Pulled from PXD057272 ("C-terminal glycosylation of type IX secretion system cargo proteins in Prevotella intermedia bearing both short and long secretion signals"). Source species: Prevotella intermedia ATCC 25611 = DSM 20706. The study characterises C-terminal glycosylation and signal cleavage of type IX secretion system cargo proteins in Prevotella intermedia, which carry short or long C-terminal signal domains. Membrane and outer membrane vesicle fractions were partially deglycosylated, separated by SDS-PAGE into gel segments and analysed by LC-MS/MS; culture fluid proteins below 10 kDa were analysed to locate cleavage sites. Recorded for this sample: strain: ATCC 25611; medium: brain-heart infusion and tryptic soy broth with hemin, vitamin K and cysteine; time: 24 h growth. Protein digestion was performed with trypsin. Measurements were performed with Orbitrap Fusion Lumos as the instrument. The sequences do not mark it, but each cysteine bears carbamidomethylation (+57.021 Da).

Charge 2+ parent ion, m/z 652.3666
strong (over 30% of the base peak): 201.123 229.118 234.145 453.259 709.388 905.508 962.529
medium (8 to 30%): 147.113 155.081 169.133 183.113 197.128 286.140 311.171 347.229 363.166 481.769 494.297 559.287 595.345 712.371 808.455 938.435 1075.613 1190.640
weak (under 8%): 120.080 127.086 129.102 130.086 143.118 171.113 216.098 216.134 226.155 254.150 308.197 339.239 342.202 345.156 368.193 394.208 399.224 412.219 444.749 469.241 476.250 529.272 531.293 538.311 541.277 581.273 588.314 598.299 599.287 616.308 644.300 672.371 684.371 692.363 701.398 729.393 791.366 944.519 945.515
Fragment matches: imm. F (120.080); int GP-CO (127.086); y1-H2O (129.102); y1-NH3 (130.086); int IG-CO (143.118); y1 (147.113); int GP (155.081); int PV-CO (169.133); int IG (171.113); int PV (197.128); a2 (201.123); int NT (216.098); y2-H2O (216.134); b2 (229.118); y2 (234.145); int GPV (254.150); int DIG (286.140); int PVN (311.171); b3 (342.202); int NTF-H2O (345.156); y3 (347.229); int NTF (363.166); int GPVN (368.193); b4 (399.224); int PVNT (412.219); y8-NH3(2+) (444.749); y8(2+) (453.259); int NTFI (476.250); y9(2+) (481.769); y4 (494.297); y10(2+) (538.311); int PVNTF (559.287); b6 (595.345); int PVNTFI (672.371); b7-NH3 (692.363); b7 (709.388); y7 (808.455); y8 (905.508); y9-H2O (944.519); y9 (962.529); y10 (1075.613); y11 (1190.640)
Suggested sequence: IDIGPVNTFISK
Confidence in the match: firm, 99%
Elemental formula: C60H98N14O18
Mass error: +0.2 ppm
Matched intensity: 86%
Backbone bonds with an ion: 11 of 11
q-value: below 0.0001
Neutral mass: 1302.719 Da